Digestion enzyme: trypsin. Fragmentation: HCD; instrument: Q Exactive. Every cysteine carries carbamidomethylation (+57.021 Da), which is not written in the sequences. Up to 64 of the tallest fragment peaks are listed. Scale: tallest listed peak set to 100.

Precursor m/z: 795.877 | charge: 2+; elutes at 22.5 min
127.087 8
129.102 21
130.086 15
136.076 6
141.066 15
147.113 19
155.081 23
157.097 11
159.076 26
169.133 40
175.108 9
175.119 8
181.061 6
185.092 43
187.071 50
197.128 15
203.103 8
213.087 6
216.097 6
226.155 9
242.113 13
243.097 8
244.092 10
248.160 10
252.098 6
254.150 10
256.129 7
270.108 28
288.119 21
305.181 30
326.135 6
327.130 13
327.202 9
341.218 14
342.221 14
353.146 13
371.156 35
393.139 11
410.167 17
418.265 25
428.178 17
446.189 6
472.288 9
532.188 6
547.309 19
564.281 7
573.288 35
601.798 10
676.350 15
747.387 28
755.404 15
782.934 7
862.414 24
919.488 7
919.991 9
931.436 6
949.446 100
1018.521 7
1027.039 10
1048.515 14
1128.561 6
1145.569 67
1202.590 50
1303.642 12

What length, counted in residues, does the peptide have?
16 residues.

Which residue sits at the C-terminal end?
Lysine (K).

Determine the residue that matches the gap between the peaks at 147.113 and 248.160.
It works out to 101.047, which fits threonine (T) (residue mass 101.048).

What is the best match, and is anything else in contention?
GETTGPVSDAEELGTK - 99%

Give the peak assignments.
* 127.087 = int GP-CO
* 129.102 = y1-H2O
* 130.086 = y1-NH3
* 147.113 = y1
* 155.081 = int GP
* 159.076 = a2
* 169.133 = int PV-CO
* 175.108 = int TT-CO
* 185.092 = int TT-H2O
* 187.071 = b2
* 197.128 = int PV
* 203.103 = int TT
* 248.160 = y2
* 254.150 = int GPV
* 256.129 = int TGP
* 270.108 = b3-H2O
* 288.119 = b3
* 305.181 = y3
* 371.156 = b4-H2O
* 418.265 = y4
* 428.178 = b5-H2O
* 446.189 = b5
* 547.309 = y5
* 564.281 = y11-H2O++
* 573.288 = y11++
* 601.798 = y12++
* 676.350 = y6
* 747.387 = y7
* 862.414 = y8
* 931.436 = y9-H2O
* 949.446 = y9
* 1048.515 = y10
* 1145.569 = y11
* 1202.590 = y12
* 1303.642 = y13